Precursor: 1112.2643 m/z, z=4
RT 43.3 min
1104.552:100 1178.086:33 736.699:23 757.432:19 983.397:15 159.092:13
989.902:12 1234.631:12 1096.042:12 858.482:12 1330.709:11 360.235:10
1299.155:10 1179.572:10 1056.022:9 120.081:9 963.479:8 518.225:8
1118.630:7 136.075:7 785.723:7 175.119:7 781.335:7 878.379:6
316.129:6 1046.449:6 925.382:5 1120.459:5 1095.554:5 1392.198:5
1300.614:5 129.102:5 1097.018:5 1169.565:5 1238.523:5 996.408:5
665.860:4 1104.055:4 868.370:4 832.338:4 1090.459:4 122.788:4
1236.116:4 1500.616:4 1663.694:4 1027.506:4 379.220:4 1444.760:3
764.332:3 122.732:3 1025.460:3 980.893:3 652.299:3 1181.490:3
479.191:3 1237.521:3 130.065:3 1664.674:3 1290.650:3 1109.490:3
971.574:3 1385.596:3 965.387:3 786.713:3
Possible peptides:
1) GDTSKYESDPTGFDYWEIFPGQGNYFNPDFITPGKDGKR, probability 0.99
PTMs: none
Formula: C203H281N49O65
Monoisotopic mass: 4445.0189 Da
Share of listed intensity explained: 85%
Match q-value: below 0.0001
Protein's organism: Akkermansia muciniphila
Neutral mass: 4445.028 Da
Residues the ladder does not order: G1-Y6, P10-T11, G23-F26, P28-D29, P33-K35, G37-K38
Peak annotations:
  120.081 F immonium
  136.075 Y immonium
  159.092 y4+++
  175.119 y1
  316.129 internal WE
  360.235 y3
  379.220 y7++
  479.191 internal YWE
  518.225 internal PTGFD
  652.299 b6
  665.860 y12++
  736.699 y20+++
  757.432 y7
  781.335 b7
  785.723 y21+++
  832.338 b15++
  858.482 y8
  868.370 b8
  925.382 b16++
  963.479 y17++
  965.387 b9-H2O
  971.574 y9
  980.893 b17-H2O++
  983.397 b9
  989.902 b17++
  1027.506 y18++
  1046.449 b18++
  1056.022 y19++
  1095.554 y20-H2O++
  1096.042 y20-NH3++
  1104.552 y20++
  1118.630 y10
  1169.565 y21-NH3++
  1178.086 y21++
  1181.490 b11
  1234.631 y22++
  1238.523 b12
  1290.650 y23-NH3++
  1299.155 y23++
  1330.709 y12
  1385.596 b13
  1392.198 y24++
  1444.760 y13
  1500.616 b14
  1663.694 b15

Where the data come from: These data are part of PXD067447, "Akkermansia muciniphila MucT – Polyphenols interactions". The sample analysed here came from Akkermansia muciniphila ATCC BAA-835. Conditions of this sample: strain: MucT (ATCC BAA-835); material: cells; medium: basal medium; treatment: vehicle control; time: 12 h. The proteins underwent trypsin digestion. Fragmentation was carried out by HCD, with Orbitrap Exploris 480 as the instrument.